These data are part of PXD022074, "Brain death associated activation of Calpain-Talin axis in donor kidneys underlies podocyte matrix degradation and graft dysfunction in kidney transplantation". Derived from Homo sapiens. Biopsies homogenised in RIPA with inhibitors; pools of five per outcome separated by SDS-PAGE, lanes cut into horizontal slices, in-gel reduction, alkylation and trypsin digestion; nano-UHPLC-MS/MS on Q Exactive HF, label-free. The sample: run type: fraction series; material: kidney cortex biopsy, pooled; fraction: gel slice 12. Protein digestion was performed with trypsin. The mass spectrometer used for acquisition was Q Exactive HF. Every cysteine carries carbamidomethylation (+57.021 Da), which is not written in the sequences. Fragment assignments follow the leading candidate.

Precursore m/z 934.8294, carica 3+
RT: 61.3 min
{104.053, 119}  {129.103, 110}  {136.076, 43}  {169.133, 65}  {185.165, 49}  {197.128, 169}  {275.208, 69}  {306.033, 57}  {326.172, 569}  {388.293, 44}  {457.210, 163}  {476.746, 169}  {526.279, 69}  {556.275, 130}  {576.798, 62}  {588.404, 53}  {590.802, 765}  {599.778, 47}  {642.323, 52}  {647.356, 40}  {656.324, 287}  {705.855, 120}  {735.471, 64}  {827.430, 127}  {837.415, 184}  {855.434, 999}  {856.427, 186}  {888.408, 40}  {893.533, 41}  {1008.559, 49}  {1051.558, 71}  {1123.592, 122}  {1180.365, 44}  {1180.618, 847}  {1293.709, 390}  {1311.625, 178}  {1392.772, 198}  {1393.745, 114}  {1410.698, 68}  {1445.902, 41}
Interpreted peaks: y2 +KK = 275.208, y3 +L = 388.293, y5 +TV = 588.404, y6 +F = 735.471, y8 +SA = 893.533, y9 +D = 1008.559, y10 +D = 1123.592, y12 +IG = 1293.709, y12++ = 647.356, y13 +V = 1392.772, b5 = 556.275, b8 +EGI = 855.434, b9++ +P = 476.746, b10 +V = 1051.558, b10++ = 526.279, b11 +E = 1180.618, b11++ = 590.802, b12 +M = 1311.625, b12++ = 656.324, b13 +V = 1410.698, b13++ = 705.855, y1-H2O = 129.103, b8-H2O = 837.415, internal PV-CO = 169.133, internal PV = 197.128, internal PVE = 326.172, internal PVEM = 457.210, Imm-M = 104.053
Call: EQARAEGIPVEMVVIGDDSAFTVLKK (prob. 99%)
Modifications: none
Matched intensity: 88%
Backbone bonds with an ion: 15 of 25
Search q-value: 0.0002
Protein: Triokinase/FMN cyclase (TKFC, Q3LXA3)